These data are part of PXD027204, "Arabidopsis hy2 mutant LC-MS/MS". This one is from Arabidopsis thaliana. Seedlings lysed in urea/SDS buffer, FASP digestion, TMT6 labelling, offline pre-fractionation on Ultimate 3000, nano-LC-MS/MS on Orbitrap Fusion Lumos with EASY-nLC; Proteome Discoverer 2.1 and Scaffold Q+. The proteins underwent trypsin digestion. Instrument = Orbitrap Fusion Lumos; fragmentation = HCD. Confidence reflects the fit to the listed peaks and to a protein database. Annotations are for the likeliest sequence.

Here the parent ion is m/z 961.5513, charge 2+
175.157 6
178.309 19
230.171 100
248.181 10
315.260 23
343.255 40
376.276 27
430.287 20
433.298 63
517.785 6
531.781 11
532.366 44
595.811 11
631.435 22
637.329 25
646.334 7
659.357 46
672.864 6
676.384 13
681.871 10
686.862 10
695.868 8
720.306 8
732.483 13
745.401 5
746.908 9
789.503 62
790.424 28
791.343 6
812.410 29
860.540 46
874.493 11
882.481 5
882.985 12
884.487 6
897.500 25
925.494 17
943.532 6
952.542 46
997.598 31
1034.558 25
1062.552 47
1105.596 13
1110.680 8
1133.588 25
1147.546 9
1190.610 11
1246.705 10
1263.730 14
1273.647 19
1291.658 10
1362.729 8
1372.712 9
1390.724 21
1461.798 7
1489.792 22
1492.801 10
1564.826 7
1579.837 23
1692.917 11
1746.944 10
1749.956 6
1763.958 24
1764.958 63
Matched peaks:
tag ion 230.171
a1 315.260
b1 343.255
y1 376.276
b2 430.287
y2 433.298
b8^2+ 531.781
y3 532.366
b10^2+ 595.811
y4 631.435
b11-H2O^2+ 637.329
b11^2+ 646.334
b5 659.357
b12-H2O^2+ 686.862
b12^2+ 695.868
y5 732.483
b13^2+ 745.401
y13^2+ 746.908
y6 789.503
y14^2+ 790.424
b6 812.410
y7 860.540
a7 897.500
b7 925.494
p-H2O^2+ 952.542
y8 997.598
a8 1034.558
b8 1062.552
a9 1105.596
y9 1110.680
b9 1133.588
b10 1190.610
y10-NH3 1246.705
y10 1263.730
b11-H2O 1273.647
b11 1291.658
a12 1362.729
b12-H2O 1372.712
b12 1390.724
a13 1461.798
b13 1489.792
y13 1492.801
y14 1579.837
Suggested sequence: (tmt)-LSGGDH(ox)IHAGTVVGK(tmt)
P(correct): 0.90
Calculated mass: 1921.0787 Da
Backbone bonds with an ion: 12 of 14
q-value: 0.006
Taxon: Arabidopsis thaliana
Neutral mass: 1921.088 Da
Order not shown by the fragments: G3-D5